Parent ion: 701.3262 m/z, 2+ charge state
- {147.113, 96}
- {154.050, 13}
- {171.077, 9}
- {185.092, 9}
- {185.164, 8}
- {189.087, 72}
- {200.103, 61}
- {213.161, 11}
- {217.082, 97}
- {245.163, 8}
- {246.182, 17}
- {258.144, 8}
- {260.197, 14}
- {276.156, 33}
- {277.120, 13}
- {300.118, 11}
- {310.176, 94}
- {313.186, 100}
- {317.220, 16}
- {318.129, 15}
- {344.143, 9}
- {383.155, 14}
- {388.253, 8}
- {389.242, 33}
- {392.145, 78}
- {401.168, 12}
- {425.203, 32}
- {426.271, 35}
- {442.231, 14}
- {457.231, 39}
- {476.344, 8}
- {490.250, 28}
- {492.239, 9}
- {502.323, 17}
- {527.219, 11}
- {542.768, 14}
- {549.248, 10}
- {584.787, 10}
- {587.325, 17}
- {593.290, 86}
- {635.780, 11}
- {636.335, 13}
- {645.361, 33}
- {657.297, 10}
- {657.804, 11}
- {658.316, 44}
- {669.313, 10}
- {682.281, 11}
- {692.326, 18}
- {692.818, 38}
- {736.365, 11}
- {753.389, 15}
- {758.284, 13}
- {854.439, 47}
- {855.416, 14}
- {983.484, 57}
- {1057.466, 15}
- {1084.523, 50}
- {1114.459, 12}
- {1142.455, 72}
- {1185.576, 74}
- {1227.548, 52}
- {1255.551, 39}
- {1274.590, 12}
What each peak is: -
Match: unidentified

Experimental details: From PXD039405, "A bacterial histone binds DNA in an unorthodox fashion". The protease used was trypsin. Fragmentation mode: HCD.